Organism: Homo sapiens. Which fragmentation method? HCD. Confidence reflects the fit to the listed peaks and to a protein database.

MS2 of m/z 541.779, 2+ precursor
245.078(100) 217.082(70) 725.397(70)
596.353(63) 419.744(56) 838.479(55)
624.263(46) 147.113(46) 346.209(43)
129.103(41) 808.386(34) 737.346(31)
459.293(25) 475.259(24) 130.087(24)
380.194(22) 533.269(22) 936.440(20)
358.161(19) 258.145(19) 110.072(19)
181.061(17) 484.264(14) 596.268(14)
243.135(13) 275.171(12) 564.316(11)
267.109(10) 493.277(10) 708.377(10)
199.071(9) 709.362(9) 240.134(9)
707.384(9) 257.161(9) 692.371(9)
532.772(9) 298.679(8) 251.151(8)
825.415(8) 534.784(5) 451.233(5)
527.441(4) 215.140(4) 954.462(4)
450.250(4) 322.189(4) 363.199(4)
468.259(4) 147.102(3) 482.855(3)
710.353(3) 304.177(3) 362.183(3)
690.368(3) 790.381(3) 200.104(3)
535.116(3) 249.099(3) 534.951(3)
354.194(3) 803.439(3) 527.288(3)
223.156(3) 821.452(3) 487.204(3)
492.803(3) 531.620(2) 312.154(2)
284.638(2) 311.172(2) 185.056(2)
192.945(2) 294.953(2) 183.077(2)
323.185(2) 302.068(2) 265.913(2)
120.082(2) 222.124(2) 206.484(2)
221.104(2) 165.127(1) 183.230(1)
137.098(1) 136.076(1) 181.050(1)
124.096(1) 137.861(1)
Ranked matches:
  DELEHIAQK, probability 99%
Calculated mass: 1081.5404 Da | Backbone bonds with an ion: 8 of 8 | Protein match: Tuftelin (TUFT1, Q9NNX1) | Taxon: Homo sapiens | Precursor neutral mass: 1081.543 Da | Order taken from the database: none
Marked peaks: 245.078 (b2) | 217.082 (a2) | 725.397 (y6) | 596.353 (y5) | 419.744 (y7^2) | 838.479 (y7) | 624.263 (b5) | 147.113 (y1) | 346.209 (y3) | 129.103 (y1-H2O) | 808.386 (b7) | 737.346 (b6) | 459.293 (y4) | 475.259 (y8-H2O^2) | 130.087 (y1-NH3) | 380.194 (internal-LEH) | 533.269 (precursor-NH3^2) | 936.440 (b8) | 358.161 (b3) | 258.145 (y2-NH3) | 110.072 (imm. H) | 484.264 (y8^2) | 596.268 (a5) | 243.135 (internal-EL) | 275.171 (y2) | 267.109 (internal-EH) | 493.277 (internal-LEHI) | 707.384 (y6-H2O) | 257.161 (y2-H2O) | 532.772 (precursor-H2O^2) | 298.679 (y5^2) | 251.151 (internal-HI) | 451.233 (internal-EHIA) | 215.140 (internal-EL-CO) | 450.250 (internal-HIAQ) | 322.189 (internal-HIA) | 363.199 (y6^2) | 362.183 (internal-LEH-H2O) | 790.381 (b7-H2O) | 200.104 (internal-AQ) | 249.099 (internal-EH-H2O) | 354.194 (y6-H2O^2) | 223.156 (internal-HI-CO) | 821.452 (y7-NH3) | 487.204 (b4)